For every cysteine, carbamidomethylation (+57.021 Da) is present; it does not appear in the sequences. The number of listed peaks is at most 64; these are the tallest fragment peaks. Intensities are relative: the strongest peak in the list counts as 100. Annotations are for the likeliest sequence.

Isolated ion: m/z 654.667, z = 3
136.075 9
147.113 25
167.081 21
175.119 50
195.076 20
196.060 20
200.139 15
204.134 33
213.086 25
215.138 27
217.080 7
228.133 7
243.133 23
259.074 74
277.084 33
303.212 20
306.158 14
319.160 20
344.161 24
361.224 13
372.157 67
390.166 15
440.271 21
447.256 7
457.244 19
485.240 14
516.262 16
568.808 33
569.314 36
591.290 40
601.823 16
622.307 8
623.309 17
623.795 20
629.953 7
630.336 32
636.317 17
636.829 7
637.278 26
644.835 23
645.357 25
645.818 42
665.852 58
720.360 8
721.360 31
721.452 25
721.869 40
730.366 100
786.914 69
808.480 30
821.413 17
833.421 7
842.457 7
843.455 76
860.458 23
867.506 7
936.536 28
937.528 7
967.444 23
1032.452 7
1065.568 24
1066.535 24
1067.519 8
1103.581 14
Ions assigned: y1 175.12 | b2-CH4SO 213.09 | internal IE-CO 215.14 | internal IE 243.13 | b2-H2O 259.07 | b2 277.08 | y2 303.21 | y6++ 361.22 | b3-H2O 372.16 | b3 390.17 | y3 440.27 | b4-H2O 485.24 | y10++ 601.82 | y11++ 630.34 | y12++ 665.85 | y13-H2O++ 721.36 | y6 721.45 | y13-NH3++ 721.87 | y13++ 730.37 | y14++ 786.91 | y7 808.48 | y15++ 843.46 | y8 936.54 | y9 1065.57
ID: EM(ox)LIEAGHEQSPAIHKR, 99%
Elemental formula: C83H136N26O27S
Explained intensity: 56%
Observed mass: 1960.979 Da
Order not fixed by the main ion series: E1-M2, P12-I14
Further peaks fit a co-eluting peptide: GLGPDHALVKDGK, charge 2, m/z 653.86; its peaks: y1 147.11 | y2 204.13 | b3 228.13 | y3 319.16 | y4 447.26 | b9 860.46 | y8 867.51 | b11 1103.58

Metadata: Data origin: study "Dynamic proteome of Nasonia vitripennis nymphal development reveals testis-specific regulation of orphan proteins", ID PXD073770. Sample from Nasonia vitripennis. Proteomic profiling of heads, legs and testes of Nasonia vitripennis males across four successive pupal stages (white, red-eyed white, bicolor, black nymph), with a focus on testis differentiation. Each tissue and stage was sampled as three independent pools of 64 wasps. The digestion used trypsin. Mass spectrometer: Q Exactive HF.